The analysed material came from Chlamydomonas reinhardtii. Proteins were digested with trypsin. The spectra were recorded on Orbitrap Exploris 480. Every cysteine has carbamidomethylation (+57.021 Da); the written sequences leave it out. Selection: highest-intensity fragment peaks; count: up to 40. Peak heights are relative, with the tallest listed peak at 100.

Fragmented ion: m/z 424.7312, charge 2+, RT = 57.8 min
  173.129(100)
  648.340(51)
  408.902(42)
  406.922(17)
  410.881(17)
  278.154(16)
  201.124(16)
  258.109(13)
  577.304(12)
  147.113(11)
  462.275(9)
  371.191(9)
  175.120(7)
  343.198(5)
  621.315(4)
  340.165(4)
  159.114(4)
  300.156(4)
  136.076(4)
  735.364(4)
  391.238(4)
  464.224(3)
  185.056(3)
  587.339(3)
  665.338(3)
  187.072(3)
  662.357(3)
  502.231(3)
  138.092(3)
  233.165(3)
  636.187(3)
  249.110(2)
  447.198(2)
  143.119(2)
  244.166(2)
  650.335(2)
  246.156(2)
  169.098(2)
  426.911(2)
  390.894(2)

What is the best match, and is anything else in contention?
SLADALMK 0.99

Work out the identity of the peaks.
147.11 y1, 173.13 a2, 187.07 internal AD, 201.12 b2, 244.17 a3, 258.11 internal ADA, 278.15 y2, 300.16 internal LAD, 371.19 internal LADA, 391.24 y3, 462.28 y4, 577.30 y5, 648.34 y6

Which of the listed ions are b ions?
b2.

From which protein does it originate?
Serine hydroxymethyltransferase (CHLRE_06g293950v5, A0A2K3DQH9), residues 342 to 349.

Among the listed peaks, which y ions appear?
y1, y2, y3, y4, y5 and y6.

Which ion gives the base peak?
That peak, m/z 173.129, is a2: the first 2 residues (SL), charge 1+, minus CO.